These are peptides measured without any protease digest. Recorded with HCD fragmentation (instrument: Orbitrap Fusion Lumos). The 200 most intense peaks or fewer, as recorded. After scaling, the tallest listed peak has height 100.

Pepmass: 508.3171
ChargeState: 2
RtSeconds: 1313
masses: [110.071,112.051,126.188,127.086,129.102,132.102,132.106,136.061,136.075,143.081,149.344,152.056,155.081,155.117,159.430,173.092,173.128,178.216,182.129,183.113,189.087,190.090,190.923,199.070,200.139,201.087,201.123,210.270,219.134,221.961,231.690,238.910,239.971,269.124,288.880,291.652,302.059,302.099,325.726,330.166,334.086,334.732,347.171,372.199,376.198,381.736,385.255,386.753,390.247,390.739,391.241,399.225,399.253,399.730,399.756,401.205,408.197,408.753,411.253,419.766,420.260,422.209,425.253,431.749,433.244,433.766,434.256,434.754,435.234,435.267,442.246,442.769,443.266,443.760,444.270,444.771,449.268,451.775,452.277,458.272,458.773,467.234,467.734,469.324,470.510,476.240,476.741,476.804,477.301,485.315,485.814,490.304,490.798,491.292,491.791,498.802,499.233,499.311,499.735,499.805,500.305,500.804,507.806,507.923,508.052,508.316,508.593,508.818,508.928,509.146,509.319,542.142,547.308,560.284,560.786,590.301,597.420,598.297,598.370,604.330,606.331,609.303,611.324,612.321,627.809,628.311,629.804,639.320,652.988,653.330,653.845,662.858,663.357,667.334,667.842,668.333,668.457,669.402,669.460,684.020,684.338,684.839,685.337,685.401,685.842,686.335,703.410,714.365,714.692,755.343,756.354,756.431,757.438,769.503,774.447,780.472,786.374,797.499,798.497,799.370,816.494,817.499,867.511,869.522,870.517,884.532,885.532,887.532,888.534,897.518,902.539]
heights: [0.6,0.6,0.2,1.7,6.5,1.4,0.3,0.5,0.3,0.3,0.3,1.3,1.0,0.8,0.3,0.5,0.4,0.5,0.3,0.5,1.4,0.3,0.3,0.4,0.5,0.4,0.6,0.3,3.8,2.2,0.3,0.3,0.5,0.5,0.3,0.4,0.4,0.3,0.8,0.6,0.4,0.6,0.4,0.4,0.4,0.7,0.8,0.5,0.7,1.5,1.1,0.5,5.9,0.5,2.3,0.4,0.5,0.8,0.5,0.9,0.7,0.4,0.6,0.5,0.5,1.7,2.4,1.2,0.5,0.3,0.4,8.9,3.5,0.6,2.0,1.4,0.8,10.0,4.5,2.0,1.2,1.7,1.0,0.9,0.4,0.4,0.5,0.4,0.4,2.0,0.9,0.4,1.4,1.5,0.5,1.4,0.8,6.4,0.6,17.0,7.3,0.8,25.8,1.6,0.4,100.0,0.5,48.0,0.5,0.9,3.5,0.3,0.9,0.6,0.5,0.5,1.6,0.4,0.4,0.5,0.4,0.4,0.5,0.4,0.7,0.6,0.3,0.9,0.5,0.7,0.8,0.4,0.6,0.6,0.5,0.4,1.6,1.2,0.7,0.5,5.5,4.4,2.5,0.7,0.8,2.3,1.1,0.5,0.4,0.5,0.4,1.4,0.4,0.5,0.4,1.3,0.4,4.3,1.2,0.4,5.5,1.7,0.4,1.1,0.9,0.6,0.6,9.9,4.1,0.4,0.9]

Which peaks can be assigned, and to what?
132.102 [y1 +L], 219.134 [y2 +S], 547.308 [y5 +KAE], 703.410 [y6 +R], 816.494 [y7 +L], 408.753 [y7^2], 887.532 [y8 +A], 200.139 [b2 +KA], 469.324 [b4 +LR], 597.420 [b5 +K], 668.457 [b6 +A], 334.732 [b6^2], 797.499 [b7 +E], 399.253 [b7^2], 884.532 [b8 +S], 442.769 [b8^2], 201.123 [y2-H2O], 330.166 [y3-H2O], 401.205 [y4-H2O], 685.401 [y6-H2O], 869.522 [y8-H2O], 435.267 [y8-H2O^2], 182.129 [b2-H2O], 183.113 [b2-NH3], 325.726 [b6-H2O^2], 780.472 [b7-NH3], 390.247 [b7-H2O^2], 390.739 [b7-NH3^2], 867.511 [b8-NH3], 433.766 [b8-H2O^2], 434.256 [b8-NH3^2], 769.503 [a7], 499.311 [precursor-H2O^2], 499.805 [precursor-NH3^2], 508.316 [precursor^2], 173.092 [internal AE-CO], 201.087 [internal AE], 391.241 [b7-NH3^2 isotope], 399.756 [b7^2 isotope], 434.754 [b8-NH3^2 isotope], 500.305 [precursor-NH3^2 isotope], 500.804 [precursor-NH3^2 2nd isotope], 508.818 [precursor^2 isotope], 509.319 [precursor^2 2nd isotope], 669.460 [b6 isotope], 798.497 [b7 isotope], 817.499 [y7 isotope], 885.532 [b8 isotope], 888.534 [y8 isotope]

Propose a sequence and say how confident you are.
KALRKAESL
Match probability: 99%
Next best: -